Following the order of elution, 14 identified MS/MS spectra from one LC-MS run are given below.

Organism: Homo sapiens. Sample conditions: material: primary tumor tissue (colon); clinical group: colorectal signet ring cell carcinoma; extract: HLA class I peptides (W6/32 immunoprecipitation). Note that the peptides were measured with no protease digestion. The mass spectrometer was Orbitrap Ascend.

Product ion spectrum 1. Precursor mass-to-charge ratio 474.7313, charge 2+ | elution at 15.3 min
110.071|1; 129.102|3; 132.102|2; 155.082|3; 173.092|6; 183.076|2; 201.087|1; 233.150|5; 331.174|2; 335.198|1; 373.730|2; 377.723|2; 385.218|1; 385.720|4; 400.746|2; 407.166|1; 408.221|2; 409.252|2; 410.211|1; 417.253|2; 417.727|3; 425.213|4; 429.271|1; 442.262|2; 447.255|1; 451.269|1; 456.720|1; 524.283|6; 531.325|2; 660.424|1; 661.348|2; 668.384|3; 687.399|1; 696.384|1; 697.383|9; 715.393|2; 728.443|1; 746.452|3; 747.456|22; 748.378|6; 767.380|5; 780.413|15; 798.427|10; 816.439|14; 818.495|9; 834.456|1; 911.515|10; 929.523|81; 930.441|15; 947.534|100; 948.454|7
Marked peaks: 425.21 y3 +SRY, 524.28 y4 +V, 661.35 y5 +H, 331.17 y5^2, 748.38 y6 +S, 410.21 y7^2 +A, 201.09 b2 +EA, 767.38 b7, 183.08 b2-18, 407.17 b4-18, 173.09 a2, 948.45 prec, 110.07 imm. H
Peptide: EASHVSRY
Chance of being right: 90%
Could also be: -
Source protein: Ankyrin repeat and LEM domain-containing protein 2 (ANKLE2, Q86XL3)
Position in protein: 502-509

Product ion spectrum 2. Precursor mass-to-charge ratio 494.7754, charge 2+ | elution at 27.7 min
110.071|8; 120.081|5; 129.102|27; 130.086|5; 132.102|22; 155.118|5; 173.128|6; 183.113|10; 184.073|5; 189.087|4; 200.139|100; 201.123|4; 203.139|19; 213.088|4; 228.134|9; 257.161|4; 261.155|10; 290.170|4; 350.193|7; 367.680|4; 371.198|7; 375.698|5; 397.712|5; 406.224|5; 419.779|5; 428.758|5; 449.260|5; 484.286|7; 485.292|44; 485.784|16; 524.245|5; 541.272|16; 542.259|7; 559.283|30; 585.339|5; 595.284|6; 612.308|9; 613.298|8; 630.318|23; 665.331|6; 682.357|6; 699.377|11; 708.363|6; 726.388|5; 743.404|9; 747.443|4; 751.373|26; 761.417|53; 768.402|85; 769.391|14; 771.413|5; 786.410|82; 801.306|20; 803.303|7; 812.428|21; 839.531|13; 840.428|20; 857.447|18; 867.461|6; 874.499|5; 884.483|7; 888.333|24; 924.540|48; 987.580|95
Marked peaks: 132.10 y1 +L, 203.14 y2 +A, 290.17 y3 +S, 761.42 y7, 874.50 y8 +I, 228.13 b2 +NI, 484.29 b4 +KQ, 585.34 b5 +T, 699.38 b6 +N, 350.19 b6^2, 786.41 b7 +S, 857.45 b8 +A, 743.40 y7-18, 682.36 b6-17, 768.40 b7-18, 769.39 b7-17, 840.43 b8-17, 200.14 a2, 257.16 internal KQ
Peptide: NIKQTNSAL
Chance of being right: 99%
Could also be: -
Source protein: REST corepressor 1 (RCOR1, Q9UKL0)
Position in protein: 354-362

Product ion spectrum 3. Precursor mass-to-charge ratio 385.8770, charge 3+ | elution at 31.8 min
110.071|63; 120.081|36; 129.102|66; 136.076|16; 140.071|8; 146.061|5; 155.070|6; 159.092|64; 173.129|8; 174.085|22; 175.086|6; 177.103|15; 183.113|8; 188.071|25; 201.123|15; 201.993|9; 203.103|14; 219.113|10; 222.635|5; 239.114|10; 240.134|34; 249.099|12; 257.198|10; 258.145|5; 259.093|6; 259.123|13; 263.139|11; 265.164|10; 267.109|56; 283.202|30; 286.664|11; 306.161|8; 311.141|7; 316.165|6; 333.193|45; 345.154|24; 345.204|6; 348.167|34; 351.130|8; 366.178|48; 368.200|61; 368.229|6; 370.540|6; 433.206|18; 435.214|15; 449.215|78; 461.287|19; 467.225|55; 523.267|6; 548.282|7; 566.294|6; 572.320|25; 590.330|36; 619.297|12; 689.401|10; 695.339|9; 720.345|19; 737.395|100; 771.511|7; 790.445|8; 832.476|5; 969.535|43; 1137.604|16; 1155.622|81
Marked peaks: 333.19 y2 +KW, 461.29 y3 +K, 590.33 y4 +E, 689.40 y5 +V, 345.20 y5^2, 790.45 y6 +T, 267.11 b2 +HE, 366.18 b3 +V, 467.23 b4 +T, 566.29 b5 +V, 695.34 b6 +E, 316.17 y2-17, 222.64 y3-17^2, 572.32 y4-18, 286.66 y4-18^2, 249.10 b2-18, 449.22 b4-18, 548.28 b5-18, 239.11 a2, 1155.62 prec, 173.13 internal VT-28, 183.11 internal VT-18, 201.12 internal VT, 240.13 internal EK-18, 257.20 internal KK, 258.15 internal EK, 110.07 imm. H, 159.09 imm. W
Peptide: HEVTVEKKW
Chance of being right: 99%
Could also be: -
Source protein: Midasin (MDN1, Q9NU22)
Position in protein: 1929-1937

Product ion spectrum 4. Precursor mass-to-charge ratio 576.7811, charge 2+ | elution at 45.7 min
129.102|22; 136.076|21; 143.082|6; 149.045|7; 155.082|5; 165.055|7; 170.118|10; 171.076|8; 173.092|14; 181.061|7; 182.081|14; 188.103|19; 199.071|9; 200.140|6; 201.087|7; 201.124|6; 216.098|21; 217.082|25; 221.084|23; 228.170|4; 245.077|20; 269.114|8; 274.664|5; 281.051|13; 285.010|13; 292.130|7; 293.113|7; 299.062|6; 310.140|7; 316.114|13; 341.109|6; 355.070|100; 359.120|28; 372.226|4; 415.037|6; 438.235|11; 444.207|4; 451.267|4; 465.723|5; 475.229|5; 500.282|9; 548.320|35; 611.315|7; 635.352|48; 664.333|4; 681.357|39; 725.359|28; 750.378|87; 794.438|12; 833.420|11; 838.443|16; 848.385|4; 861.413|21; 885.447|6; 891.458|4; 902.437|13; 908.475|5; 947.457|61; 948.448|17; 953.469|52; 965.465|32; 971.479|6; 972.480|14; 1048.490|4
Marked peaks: 182.08 y1 +Y, 310.14 y2 +Q, 438.24 y3 +K, 681.36 y6 +GSV, 794.44 y7 +L, 908.48 y8 +N, 245.08 b2 +DE, 359.12 b3 +N, 971.48 b9, 292.13 y2-18, 293.11 y2-17, 664.33 y6-17, 891.46 y8-17, 341.11 b3-18, 953.47 b9-18, 217.08 a2, 372.23 internal GSVK, 136.08 imm. Y
Peptide: DENLGSVKQY
Chance of being right: 99%
Could also be: -
Source protein: E3 ubiquitin-protein ligase HECTD3 (HECTD3, Q5T447)
Position in protein: 234-243

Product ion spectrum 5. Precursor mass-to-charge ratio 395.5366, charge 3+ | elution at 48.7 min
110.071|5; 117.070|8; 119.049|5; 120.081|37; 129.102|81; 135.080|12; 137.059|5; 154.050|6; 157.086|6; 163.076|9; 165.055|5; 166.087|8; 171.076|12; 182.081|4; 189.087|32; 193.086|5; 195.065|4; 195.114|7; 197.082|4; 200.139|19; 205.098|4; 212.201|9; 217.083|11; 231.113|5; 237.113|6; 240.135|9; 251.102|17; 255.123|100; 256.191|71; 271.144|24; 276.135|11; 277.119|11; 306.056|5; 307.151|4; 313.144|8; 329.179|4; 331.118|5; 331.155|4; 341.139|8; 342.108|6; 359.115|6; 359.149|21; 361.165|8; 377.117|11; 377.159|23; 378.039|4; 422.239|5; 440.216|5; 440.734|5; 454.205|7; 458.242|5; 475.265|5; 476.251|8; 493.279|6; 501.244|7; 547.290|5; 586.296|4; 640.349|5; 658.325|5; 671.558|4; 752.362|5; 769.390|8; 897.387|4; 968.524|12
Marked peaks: 166.09 y1 +F, 422.24 y3 +KQ, 493.28 y4 +A, 640.35 y5 +F, 769.39 y6 +E, 968.52 y8 +AK, 217.08 b2 +SE, 276.14 y2-18, 277.12 y2-17, 475.27 y4-18, 476.25 y4-17, 752.36 y6-17, 440.73 y7-17^2, 189.09 a2, 120.08 imm. F
Peptide: SEAKEFAKQF
Chance of being right: 99%
Could also be: -
Source protein: GRB10-interacting GYF protein 2 (GIGYF2, Q6Y7W6)
Position in protein: 1182-1191

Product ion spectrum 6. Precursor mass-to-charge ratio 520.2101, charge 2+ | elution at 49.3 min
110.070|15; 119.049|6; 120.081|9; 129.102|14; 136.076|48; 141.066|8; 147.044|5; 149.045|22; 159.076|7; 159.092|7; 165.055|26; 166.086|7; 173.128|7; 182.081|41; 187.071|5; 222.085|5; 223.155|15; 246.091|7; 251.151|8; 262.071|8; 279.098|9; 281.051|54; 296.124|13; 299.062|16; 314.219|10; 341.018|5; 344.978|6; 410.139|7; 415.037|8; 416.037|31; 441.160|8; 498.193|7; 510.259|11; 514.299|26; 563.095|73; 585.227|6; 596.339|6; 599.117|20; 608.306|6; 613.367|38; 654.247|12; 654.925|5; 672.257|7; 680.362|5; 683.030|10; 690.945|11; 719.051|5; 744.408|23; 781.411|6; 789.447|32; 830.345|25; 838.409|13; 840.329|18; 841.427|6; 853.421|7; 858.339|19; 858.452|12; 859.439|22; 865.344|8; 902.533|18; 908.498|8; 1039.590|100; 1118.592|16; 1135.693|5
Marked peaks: 182.08 y1 +Y, 865.34 y7, 498.19 b5, 585.23 b6 +S, 672.26 b7 +S, 858.34 b8 +W, 654.25 b7-18, 840.33 b8-18, 830.35 a8, 110.07 imm. H, 136.08 imm. Y, 159.09 imm. W
Peptide: SSDAHSSWY
Chance of being right: 99%
Could also be: -
Source protein: RNA-binding motif protein, X-linked 2 (RBMX2, Q9Y388)
Position in protein: 272-280
Probably co-isolated: KATNVVMNY, charge 2, m/z 520.27; its peaks: 296.12 y2, 514.30 b5, 613.37 b6, 744.41 b7, 858.45 b8

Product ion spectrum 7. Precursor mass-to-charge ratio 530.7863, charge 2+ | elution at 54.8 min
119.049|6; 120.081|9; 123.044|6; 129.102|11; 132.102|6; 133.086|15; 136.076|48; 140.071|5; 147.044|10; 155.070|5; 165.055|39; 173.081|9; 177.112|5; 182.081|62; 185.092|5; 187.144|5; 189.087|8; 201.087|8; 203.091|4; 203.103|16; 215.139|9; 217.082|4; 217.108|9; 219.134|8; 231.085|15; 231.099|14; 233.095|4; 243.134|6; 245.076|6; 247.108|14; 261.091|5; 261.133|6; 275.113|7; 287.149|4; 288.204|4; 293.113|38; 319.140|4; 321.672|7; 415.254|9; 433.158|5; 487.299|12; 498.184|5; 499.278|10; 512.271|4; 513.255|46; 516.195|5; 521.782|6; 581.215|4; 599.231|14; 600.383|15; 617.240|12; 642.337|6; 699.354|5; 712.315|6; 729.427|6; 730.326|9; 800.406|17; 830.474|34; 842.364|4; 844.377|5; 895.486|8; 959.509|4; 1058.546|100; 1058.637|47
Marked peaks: 132.10 y1 +L, 288.20 y2 +R, 487.30 y4 +AQ, 600.38 y5 +L, 729.43 y6 +E, 830.47 y7 +T, 959.51 y8 +E, 231.10 b2 +TE, 203.10 a2, 521.78 prec-18^2
Peptide: TETELAQRL
Chance of being right: 90%
Could also be: -
Source protein: Lysosomal-trafficking regulator (LYST, Q99698)
Position in protein: 2635-2643

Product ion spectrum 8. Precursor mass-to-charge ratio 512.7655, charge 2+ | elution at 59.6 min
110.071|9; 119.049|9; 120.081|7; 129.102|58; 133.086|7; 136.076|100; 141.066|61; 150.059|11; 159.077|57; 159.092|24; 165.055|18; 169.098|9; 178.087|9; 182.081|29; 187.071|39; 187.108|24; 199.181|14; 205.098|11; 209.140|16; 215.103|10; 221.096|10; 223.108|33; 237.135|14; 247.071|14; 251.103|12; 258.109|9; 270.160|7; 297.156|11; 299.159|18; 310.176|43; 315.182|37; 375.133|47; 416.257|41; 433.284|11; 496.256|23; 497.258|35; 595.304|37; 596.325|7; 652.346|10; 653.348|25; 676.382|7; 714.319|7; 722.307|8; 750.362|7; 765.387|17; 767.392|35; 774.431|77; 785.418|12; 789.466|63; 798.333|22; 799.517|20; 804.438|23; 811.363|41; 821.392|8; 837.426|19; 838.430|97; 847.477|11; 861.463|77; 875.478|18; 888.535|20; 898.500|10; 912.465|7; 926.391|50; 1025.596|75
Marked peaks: 150.06 y1 +M, 221.10 y2 +A, 774.43 y7, 861.46 y8 +S, 251.10 b2 +YS, 676.38 b6, 804.44 b7 +Q, 875.48 b8 +A, 223.11 a2, 847.48 a8, 136.08 imm. Y
Peptide: YSGLRVQAM
Chance of being right: 99%
Could also be: -
Source protein: Protein CDV3 homolog (CDV3, Q9UKY7)
Position in protein: 95-103
Probably co-isolated: GEANGVWKY, charge 2, m/z 512.25; its peaks: 182.08 y1, 187.07 b2, 258.11 b3, 310.18 y2, 496.26 y3, 652.35 y5, 714.32 b7, 837.43 y7

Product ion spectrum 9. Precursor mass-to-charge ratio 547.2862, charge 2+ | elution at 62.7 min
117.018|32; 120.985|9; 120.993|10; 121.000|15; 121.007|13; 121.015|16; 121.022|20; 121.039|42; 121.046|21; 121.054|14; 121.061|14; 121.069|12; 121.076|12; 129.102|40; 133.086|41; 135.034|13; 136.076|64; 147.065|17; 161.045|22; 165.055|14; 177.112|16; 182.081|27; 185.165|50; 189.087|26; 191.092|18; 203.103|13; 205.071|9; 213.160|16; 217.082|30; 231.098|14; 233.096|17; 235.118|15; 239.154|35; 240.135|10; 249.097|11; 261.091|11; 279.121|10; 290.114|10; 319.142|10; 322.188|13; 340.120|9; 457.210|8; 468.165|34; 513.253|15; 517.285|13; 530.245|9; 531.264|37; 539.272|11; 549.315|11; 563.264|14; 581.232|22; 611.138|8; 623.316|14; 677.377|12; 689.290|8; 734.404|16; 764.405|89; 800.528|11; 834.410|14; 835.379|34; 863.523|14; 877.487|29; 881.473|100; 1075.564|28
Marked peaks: 322.19 y2 +RF, 549.32 y4 +QV, 677.38 y5 +Q, 764.41 y6 +S, 877.49 y7 +I, 217.08 b2 +SE, 189.09 a2
Peptide: SEISQQVRF
Chance of being right: 99%
Could also be: -
Source protein: ATPase family AAA domain-containing protein 5 (ATAD5, Q96QE3)
Position in protein: 311-319

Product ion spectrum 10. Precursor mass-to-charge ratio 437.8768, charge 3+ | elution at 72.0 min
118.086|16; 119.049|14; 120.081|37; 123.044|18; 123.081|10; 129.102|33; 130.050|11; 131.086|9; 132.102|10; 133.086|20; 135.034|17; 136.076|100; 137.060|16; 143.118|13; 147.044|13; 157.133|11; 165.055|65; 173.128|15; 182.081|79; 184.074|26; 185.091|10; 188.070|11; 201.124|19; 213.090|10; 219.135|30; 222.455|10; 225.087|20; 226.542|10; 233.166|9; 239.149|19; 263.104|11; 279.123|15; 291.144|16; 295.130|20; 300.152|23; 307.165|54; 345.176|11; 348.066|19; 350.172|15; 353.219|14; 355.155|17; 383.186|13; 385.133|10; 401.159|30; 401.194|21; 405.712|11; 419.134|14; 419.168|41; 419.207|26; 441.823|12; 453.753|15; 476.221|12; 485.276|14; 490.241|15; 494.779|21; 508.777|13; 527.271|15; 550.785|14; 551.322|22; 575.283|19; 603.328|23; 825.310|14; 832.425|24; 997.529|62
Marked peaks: 490.24 y3 +REW, 603.33 y4 +L, 453.75 y6^2 +RF, 527.27 y7^2 +M(ox), 355.16 b5^2, 120.08 imm. F
Peptide: EEM(ox)RFLREW
Chance of being right: 90%
Could also be: -

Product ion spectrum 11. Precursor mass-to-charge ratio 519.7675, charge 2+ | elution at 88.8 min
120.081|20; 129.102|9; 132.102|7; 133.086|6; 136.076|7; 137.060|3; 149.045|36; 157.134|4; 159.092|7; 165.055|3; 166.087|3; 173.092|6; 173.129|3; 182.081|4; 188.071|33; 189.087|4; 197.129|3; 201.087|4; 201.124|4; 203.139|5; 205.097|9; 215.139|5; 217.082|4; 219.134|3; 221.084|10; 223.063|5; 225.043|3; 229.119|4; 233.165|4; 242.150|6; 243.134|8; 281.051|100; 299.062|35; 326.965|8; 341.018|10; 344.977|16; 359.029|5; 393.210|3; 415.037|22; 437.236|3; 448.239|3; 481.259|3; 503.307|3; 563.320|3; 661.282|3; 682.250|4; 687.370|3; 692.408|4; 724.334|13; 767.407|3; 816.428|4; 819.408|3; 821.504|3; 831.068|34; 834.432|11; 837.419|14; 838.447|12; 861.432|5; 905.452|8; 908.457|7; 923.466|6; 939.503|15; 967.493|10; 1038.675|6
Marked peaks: 205.10 y1 +W, 767.41 y6, 838.45 y7 +A, 967.49 y8 +E, 201.09 b2 +AE, 687.37 b7, 834.43 b8 +F, 816.43 b8-18, 173.09 a2, 120.08 imm. F, 159.09 imm. W
Peptide: AEAKLSSFW
Chance of being right: 90%
Could also be: -
Source protein: Stalled ribosome sensor GCN1 (GCN1, Q92616)
Position in protein: 506-514

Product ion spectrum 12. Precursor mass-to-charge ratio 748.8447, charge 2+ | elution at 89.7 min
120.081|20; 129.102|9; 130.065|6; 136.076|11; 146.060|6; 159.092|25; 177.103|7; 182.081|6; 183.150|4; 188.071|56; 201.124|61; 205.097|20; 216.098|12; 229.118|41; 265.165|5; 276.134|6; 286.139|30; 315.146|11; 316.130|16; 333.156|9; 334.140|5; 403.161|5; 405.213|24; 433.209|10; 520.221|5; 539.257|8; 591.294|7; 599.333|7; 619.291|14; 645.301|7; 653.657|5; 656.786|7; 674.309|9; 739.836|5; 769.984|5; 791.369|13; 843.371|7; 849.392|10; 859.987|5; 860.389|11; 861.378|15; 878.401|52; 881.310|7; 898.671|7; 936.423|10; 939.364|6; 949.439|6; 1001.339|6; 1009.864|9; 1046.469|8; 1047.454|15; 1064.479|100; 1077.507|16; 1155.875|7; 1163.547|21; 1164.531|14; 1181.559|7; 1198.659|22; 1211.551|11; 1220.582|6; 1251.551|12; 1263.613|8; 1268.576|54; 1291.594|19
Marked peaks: 205.10 y1 +W, 333.16 y2 +Q, 791.37 y6, 878.40 y7 +S, 1064.48 y8 +W, 1211.55 y9 +F, 1268.58 y10 +G, 229.12 b2 +VE, 286.14 b3 +G, 433.21 b4 +F, 619.29 b5 +W, 949.44 b8 +SKD, 1077.51 b9 +Q, 539.26 b9^2, 1164.53 b10 +S, 315.15 y2-18, 316.13 y2-17, 403.16 y3-17, 860.39 y7-18, 861.38 y7-17, 1046.47 y8-18, 1047.45 y8-17, 1251.55 y10-17, 201.12 a2, 405.21 a4, 591.29 a5, 739.84 prec-18^2, 216.10 internal QS, 334.14 internal EGF, 520.22 internal EGFW, 120.08 imm. F, 159.09 imm. W
Peptide: VEGFWSKDQSQW
Chance of being right: 99%
Could also be: -
Source protein: Activity-dependent neuroprotector homeobox protein (ADNP, Q9H2P0)
Position in protein: 1036-1047

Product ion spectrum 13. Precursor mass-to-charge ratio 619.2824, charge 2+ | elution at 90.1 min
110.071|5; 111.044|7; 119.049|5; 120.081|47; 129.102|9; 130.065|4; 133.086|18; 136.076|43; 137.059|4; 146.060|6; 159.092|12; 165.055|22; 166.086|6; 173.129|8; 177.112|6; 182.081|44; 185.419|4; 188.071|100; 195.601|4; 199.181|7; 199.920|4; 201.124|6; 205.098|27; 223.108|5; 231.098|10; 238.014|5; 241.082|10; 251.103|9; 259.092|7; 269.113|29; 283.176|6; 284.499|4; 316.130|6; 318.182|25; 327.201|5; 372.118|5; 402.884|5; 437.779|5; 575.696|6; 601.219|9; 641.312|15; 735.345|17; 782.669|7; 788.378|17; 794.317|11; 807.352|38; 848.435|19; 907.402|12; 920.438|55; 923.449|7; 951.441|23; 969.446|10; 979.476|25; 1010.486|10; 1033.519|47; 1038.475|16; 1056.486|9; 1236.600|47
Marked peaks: 182.08 y1 +Y, 269.11 y2 +S, 735.35 y5 +RFY, 848.44 y6 +L, 979.48 y7 +M, 259.09 b2 +EE, 969.45 b7, 1056.49 b8 +S, 251.10 y2-18, 241.08 b2-18, 372.12 b3-18, 641.31 b5-18, 788.38 b6-18, 951.44 b7-18, 1038.48 b8-18, 231.10 a2, 120.08 imm. F, 136.08 imm. Y
Peptide: EEMLRFYSY
Chance of being right: 99%
Could also be: -
Source protein: Acyl-CoA-binding domain-containing protein 4 (ACBD4, Q8NC06)
Position in protein: 37-45

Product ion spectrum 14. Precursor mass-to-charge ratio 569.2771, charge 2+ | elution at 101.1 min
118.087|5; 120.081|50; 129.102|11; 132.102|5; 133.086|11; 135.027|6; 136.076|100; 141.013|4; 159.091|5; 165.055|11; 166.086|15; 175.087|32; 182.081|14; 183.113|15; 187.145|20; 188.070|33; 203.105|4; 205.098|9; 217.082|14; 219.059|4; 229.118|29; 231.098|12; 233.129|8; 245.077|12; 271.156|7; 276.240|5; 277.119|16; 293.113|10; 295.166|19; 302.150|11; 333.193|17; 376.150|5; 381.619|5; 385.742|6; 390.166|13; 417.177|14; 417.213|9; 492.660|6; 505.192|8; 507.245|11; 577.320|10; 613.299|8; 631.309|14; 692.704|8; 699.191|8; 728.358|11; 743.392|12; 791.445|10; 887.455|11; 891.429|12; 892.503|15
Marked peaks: 507.25 y4, 293.11 b2 +YE, 390.17 b3 +P, 631.31 b5 +QL, 728.36 b6 +P, 891.43 b7 +Y, 229.12 y2-18, 613.30 b5-18, 136.08 imm. Y
Peptide: YEPQLPYVE
Chance of being right: 95%
Could also be: -
Source protein: Tight junction protein 1 (TJP1, Q07157)
Position in protein: 1039-1047